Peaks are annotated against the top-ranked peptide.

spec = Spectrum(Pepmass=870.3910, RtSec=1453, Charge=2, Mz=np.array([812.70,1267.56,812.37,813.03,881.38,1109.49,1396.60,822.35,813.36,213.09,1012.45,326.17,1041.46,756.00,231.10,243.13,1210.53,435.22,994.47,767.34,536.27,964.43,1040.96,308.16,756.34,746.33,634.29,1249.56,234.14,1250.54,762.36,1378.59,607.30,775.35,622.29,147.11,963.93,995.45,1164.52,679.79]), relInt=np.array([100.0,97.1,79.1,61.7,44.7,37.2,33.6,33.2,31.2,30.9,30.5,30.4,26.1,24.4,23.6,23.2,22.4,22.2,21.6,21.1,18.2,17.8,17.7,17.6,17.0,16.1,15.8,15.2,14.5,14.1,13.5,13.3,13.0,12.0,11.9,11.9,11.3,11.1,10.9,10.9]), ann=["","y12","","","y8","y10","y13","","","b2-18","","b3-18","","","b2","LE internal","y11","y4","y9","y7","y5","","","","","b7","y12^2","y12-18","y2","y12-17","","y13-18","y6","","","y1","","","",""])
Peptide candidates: {"ETLEGTDLNC(cam)ATSNSK": "99%"}
Modifications: carbamidomethylation on C10; Chemical formula: C68H114N20O31S; Matched intensity: 50%; Backbone bonds with an ion: 13 of 15; Species: Mus musculus; Stretches of unproven order: E1-T2, S13-N14

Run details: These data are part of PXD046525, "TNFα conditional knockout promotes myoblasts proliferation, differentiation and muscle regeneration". Sample species: Mus musculus. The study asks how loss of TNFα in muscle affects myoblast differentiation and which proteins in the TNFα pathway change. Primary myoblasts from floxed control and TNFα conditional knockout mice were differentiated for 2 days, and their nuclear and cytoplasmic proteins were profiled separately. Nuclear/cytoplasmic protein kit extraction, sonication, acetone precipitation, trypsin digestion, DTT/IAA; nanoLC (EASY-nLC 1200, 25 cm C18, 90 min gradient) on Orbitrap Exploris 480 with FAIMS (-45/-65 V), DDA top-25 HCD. Sample details: material: primary myoblasts; genotype: floxed control (Tnf flox); time: 2 days differentiation; extract: cytoplasmic protein fraction. Cleaved with trypsin. Instrument used: Orbitrap Exploris 480. Fragmentation used: HCD.